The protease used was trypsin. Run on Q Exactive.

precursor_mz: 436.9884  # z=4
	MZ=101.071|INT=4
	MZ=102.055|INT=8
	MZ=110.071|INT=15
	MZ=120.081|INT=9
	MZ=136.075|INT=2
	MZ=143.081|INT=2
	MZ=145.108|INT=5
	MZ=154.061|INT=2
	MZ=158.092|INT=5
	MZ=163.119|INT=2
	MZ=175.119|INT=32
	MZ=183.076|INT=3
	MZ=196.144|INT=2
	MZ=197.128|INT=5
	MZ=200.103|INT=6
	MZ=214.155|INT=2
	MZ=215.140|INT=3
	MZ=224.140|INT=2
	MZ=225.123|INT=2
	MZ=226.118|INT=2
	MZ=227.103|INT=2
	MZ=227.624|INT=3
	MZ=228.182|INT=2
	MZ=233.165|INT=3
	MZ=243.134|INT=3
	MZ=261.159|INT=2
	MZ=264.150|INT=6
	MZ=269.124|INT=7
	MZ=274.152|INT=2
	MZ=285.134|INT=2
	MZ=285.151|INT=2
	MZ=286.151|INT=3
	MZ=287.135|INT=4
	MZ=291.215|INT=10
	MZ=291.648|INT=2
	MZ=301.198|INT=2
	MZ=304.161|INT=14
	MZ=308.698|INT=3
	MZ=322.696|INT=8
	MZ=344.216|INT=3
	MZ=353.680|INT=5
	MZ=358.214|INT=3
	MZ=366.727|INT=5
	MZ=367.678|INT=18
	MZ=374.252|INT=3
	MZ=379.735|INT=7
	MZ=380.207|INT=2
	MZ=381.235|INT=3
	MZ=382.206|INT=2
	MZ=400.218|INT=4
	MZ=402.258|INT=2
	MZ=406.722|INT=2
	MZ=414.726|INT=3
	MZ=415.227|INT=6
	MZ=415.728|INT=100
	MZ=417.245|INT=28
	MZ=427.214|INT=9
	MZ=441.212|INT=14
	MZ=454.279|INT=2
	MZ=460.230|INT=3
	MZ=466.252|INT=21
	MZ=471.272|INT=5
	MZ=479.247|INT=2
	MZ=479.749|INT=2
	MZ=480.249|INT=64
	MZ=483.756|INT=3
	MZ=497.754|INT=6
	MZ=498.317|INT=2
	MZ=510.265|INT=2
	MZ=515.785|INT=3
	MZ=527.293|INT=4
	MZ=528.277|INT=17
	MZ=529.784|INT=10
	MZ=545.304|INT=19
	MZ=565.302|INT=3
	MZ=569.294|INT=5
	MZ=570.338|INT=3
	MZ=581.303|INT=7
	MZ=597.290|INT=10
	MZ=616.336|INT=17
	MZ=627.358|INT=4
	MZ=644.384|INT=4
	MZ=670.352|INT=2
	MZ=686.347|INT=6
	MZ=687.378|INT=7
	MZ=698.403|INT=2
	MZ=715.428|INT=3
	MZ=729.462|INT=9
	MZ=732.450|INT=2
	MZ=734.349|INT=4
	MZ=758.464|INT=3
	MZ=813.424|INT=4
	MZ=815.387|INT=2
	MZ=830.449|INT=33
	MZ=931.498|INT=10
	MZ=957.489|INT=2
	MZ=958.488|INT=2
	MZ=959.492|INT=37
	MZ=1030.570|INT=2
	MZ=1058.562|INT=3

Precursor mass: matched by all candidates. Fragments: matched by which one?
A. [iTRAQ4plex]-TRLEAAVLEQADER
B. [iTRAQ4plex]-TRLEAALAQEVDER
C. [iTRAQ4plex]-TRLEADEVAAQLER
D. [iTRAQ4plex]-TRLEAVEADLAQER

C = [iTRAQ4plex]-TRLEADEVAAQLER.

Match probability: 0.99
Marked peaks: 175.119 y1, 304.161 y2, 417.245 y3, 545.304 y4, 616.336 y5, 687.378 y6, 402.258 b2, 644.384 b4, 322.696 b4++, 715.428 b5, 358.214 b5++, 830.449 b6, 415.728 b6++, 959.492 b7, 480.249 b7++, 1058.562 b8, 529.784 b8++, 565.302 b9++, 158.092 y1-NH3, 286.151 y2-H2O, 287.135 y2-NH3, 400.218 y3-NH3, 527.293 y4-H2O, 528.277 y4-NH3, 264.150 y4-H2O++, 670.352 y6-NH3, 498.317 b3-NH3, 627.358 b4-NH3, 813.424 b6-NH3, 406.722 b6-H2O++, 931.498 a7, 1030.570 a8, 143.081 internal AA, 200.103 internal AQ, 215.140 internal LE-CO, 225.123 internal LE-H2O, 243.134 internal LE, 101.071 immonium Q, 102.055 immonium E, 145.108 whole tag